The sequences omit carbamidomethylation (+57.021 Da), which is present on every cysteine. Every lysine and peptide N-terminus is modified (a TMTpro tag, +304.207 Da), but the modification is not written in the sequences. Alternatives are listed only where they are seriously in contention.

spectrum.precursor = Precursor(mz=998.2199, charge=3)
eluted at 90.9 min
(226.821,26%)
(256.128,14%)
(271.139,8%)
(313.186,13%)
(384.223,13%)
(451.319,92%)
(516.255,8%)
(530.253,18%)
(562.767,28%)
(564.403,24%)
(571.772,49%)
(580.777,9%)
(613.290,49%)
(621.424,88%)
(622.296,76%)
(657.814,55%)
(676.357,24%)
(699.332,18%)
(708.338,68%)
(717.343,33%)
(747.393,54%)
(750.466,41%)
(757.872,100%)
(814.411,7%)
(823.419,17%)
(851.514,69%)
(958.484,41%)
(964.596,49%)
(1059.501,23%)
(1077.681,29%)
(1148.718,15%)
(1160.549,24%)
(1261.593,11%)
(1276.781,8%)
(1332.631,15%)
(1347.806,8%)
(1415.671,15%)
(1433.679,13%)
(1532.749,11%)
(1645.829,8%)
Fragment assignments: 451.319 is y1+, 564.403 is y2+, 621.424 is y3+, 750.466 is y4+, 851.514 is y5+, 964.596 is y6+, 1077.681 is y7+, 1148.718 is y8+, 1276.781 is y9+, 1347.806 is y10+, 676.357 is b4+, 747.393 is b5+, 1059.501 is b9+, 1160.549 is b10+, 1261.593 is b11+, 1332.631 is b12+, 1433.679 is b13+, 1532.749 is b14+, 1645.829 is b15+, 1415.671 is b13-H2O+, 271.139 is int AQA, 313.186 is int LAQ, 384.223 is int LAQA
Proposed peptide: ANDAAGD(-h2o)GTTTATVLAQAIITEGLK
Probability correct: 45%
Alternative assignments: ANDAAGDGT(-h2o)TTATVLAQAIITEGLK (prob. 40%)
The doubt is over which residue is modified.
Precursor neutral mass: 2991.638 Da

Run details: The protease here was trypsin. Instrument: Orbitrap Fusion Lumos.